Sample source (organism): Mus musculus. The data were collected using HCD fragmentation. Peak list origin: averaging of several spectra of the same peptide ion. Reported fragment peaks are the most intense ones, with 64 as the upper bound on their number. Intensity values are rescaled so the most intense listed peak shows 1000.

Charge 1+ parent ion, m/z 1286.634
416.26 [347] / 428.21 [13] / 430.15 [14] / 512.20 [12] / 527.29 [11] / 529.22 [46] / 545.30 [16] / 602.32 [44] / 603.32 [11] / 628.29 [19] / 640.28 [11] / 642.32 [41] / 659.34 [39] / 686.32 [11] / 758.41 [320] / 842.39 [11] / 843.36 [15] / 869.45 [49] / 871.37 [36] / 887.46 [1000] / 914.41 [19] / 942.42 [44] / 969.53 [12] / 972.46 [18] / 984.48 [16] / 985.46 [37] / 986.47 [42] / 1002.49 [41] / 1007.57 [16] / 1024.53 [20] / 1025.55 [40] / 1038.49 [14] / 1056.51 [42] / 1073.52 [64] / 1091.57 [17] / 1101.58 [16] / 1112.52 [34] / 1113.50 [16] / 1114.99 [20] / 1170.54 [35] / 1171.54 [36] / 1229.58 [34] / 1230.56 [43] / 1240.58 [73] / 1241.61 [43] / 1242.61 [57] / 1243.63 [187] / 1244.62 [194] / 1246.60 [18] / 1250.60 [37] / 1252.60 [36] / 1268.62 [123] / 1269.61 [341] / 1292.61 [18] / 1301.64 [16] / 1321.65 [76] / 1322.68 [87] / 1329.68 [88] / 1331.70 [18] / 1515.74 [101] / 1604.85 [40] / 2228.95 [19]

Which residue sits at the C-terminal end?
R, arginine.

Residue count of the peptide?
13 amino acid residues.

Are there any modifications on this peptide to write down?
No, none to report.

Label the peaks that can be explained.
416.26 → y4
545.30 → y5 +E
602.32 → y6 +G
659.34 → y7 +G
758.41 → y8 +V
887.46 → y9 +E
1002.49 → y10 +D
1073.52 → y11 +A
529.22 → b5
628.29 → b6 +V
871.37 → b9 +GGE
942.42 → b10 +A
1112.52 → b12 +LG
642.32 → y7-NH3
869.45 → y9-H2O
984.48 → y10-H2O
985.46 → y10-NH3
1056.51 → y11-NH3
1170.54 → y12-NH3
1038.49 → b11-NH3
914.41 → a10
1268.62 → precursor-H2O
1269.61 → precursor-NH3
430.15 → internal NADE
986.47 → y10-NH3 M+1
1171.54 → y12-NH3 M+1

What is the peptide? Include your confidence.
VNADEVGGEALGR (almost certain, 99%)

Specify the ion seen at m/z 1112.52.
m/z 1112.52, ion b12, the first 12 residues (VNADEVGGEALG), charge 1+.